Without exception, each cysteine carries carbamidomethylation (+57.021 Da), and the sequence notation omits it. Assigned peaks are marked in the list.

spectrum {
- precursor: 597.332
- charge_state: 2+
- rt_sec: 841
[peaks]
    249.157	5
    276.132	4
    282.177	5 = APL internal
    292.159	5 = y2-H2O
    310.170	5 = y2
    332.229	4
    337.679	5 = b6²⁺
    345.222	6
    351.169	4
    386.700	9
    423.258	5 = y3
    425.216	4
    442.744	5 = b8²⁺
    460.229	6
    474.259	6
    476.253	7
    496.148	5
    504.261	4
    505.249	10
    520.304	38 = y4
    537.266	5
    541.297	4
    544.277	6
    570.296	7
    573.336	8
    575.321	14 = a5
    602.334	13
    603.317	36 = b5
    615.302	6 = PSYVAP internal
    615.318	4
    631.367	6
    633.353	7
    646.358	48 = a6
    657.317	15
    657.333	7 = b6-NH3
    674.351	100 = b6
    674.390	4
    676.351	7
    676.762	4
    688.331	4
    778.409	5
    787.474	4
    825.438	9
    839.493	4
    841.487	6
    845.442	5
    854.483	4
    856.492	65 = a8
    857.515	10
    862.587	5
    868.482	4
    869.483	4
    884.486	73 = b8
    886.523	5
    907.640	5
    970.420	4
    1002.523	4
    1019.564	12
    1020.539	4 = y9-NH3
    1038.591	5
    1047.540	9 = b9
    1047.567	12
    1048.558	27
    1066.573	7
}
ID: RPSYVAPLYK
How sure: 0.99
Modified residues: none
Explained intensity: 58%
Bonds covered: 5 of 9
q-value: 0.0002
Residues whose order the peaks leave open: R1-V5

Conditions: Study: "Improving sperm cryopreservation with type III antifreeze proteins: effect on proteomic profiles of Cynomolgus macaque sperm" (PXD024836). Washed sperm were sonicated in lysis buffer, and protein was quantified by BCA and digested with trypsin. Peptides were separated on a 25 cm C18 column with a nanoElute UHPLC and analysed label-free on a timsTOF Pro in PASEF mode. Sample conditions: organism: Macaca fascicularis; material: sperm. The digestion used trypsin. MS instrument: timsTOF Pro.